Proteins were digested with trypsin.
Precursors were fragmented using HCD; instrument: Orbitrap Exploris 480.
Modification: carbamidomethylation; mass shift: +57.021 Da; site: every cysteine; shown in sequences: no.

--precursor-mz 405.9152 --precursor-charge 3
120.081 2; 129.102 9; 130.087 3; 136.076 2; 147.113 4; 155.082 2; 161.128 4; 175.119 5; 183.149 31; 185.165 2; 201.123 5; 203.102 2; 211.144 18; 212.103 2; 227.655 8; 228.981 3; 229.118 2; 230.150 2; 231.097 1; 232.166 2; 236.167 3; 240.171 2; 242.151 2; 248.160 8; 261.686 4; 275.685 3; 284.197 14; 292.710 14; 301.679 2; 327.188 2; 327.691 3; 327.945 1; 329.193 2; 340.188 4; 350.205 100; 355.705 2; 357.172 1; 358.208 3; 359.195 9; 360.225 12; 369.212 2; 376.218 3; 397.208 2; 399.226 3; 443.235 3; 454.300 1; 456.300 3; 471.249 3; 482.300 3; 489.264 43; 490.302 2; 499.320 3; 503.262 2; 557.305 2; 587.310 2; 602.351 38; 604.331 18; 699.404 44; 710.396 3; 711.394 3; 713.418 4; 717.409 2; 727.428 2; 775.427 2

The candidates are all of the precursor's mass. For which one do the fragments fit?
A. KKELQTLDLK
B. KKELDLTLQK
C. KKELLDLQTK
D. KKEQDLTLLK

Candidate C.

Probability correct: 99%
Peak identities:
b(2)++	129.10
y(1)-NH3+	130.09
y(1)+	147.11
internal LD-CO	201.12
internal LD	229.12
y(2)-H2O+	230.15
b(2)-NH3+	240.17
internal LQ	242.15
y(2)+	248.16
y(6)-H2O++	350.21
b(6)-NH3++	355.71
y(3)-H2O+	358.21
y(3)-NH3+	359.20
b(3)-NH3+	369.21
y(3)+	376.22
b(4)-NH3+	482.30
b(4)+	499.32
y(5)-NH3+	587.31
y(5)+	604.33
y(6)-H2O+	699.40
b(6)-NH3+	710.40
y(6)+	717.41
b(6)+	727.43